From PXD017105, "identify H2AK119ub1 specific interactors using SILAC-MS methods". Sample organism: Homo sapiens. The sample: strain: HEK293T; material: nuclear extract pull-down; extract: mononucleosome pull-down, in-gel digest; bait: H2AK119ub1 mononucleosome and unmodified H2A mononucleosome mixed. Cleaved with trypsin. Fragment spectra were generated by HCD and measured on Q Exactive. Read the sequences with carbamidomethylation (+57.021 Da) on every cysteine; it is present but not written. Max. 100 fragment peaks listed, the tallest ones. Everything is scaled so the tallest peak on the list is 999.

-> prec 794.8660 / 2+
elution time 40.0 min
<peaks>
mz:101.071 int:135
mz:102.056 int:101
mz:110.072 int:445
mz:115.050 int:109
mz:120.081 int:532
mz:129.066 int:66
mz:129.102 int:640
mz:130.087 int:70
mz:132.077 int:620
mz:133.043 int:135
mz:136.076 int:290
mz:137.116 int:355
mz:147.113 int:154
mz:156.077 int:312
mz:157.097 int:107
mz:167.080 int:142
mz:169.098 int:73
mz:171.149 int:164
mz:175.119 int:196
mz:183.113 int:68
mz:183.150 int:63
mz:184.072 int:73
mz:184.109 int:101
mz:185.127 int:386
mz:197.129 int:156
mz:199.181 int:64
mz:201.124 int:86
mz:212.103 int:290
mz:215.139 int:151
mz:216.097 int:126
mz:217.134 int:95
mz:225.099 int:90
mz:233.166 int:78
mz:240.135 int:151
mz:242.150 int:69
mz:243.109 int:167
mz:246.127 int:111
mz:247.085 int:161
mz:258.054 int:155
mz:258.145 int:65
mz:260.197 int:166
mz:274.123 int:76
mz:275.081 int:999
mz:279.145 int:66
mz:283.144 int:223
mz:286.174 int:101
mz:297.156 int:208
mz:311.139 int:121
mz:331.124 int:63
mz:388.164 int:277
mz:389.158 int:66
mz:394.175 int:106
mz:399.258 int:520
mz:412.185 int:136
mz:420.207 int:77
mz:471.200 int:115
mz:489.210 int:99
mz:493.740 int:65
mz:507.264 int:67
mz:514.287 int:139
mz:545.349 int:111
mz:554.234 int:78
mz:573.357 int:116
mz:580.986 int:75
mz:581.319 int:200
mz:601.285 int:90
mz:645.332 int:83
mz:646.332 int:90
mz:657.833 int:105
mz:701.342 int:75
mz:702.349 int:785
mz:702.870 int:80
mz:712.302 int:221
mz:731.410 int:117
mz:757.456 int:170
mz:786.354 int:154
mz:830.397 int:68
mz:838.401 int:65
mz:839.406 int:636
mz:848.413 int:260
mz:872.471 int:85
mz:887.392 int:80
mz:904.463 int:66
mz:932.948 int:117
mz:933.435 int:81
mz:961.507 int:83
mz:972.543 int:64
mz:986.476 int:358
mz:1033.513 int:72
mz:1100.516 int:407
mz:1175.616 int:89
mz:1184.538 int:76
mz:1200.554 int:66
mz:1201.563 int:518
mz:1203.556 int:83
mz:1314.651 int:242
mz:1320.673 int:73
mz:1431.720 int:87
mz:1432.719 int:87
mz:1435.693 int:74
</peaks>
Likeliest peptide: NCLTNFHGMDLTR[+10.0083]
Confidence in the match: 0.99
Formula: C59[13C]6H103N17[15N]4O21S2
Theoretical neutral mass: 1587.7162 Da
Precursor error: +0.8 ppm
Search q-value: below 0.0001
Source protein: Small ribosomal subunit protein eS1 (RPS3A, P61247)
Position in protein: 95-107
Organism: Homo sapiens
Order taken from the database: N1-C2
Annotation:
110.072 → imm. H
120.081 → imm. F
133.043 → imm. C(cam)
185.127 → y1
197.129 → internal LT-H2O
215.139 → internal LT
216.097 → internal TN
246.127 → internal CL-CO
247.085 → a2
258.054 → b2-NH3
274.123 → internal CL
275.081 → b2
286.174 → y2
388.164 → b3
399.258 → y3
420.207 → y7++
471.200 → b4-H2O
489.210 → b4
493.740 → y8++
514.287 → y4
601.285 → y10++
645.332 → y5
657.833 → y11++
702.349 → y6
786.354 → precursor-NH3++
839.406 → y7
986.476 → y8
1100.516 → y9
1184.538 → y10-NH3
1201.563 → y10
1314.651 → y11